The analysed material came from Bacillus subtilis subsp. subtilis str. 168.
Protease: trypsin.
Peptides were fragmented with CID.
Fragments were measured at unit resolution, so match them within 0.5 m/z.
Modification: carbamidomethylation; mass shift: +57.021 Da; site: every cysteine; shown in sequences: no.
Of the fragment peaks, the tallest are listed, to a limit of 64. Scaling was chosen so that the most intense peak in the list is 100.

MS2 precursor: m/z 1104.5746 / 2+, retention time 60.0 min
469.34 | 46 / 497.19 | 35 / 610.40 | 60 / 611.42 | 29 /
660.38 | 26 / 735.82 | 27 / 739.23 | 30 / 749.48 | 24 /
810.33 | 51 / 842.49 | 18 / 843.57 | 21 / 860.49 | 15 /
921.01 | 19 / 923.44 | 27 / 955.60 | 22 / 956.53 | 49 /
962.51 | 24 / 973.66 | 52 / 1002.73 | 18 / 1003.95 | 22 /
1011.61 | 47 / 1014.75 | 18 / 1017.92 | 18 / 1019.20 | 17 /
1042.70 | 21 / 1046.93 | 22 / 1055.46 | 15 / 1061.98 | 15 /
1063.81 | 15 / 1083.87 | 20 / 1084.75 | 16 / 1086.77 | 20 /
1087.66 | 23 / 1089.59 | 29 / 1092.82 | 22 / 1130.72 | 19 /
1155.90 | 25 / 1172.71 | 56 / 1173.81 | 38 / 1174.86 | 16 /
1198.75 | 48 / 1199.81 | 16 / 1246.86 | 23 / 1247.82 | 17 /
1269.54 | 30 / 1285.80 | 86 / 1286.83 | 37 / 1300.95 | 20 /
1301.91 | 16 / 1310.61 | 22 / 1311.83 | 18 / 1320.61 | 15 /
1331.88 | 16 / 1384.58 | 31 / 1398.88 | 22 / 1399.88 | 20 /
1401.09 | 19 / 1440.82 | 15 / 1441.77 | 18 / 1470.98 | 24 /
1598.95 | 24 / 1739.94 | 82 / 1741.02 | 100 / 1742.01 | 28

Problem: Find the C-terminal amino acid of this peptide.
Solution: Lysine (K).

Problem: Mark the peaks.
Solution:
- 469.34: y4
- 1014.75: y8
- 1172.71: y10
- 1285.80: y11
- 1398.88: y12
- 735.82: y13^2
- 1598.95: y14
- 497.19: b5
- 610.40: b6
- 739.23: b7
- 810.33: b8
- 923.44: b9
- 749.48: b14^2
- 1739.94: b16
- 1089.59: b11-18
- 611.42: b6 M+1
- 1173.81: y10 M+1
- 1286.83: y11 M+1
- 1399.88: y12 M+1
- 1741.02: b16 M+1

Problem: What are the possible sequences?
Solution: [-17.0265]-QGAEQIEAILASFRQNPPQK
Chance of being right: 0.99

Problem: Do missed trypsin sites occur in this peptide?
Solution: The missed-cleavage count is 1, with no cut after R14.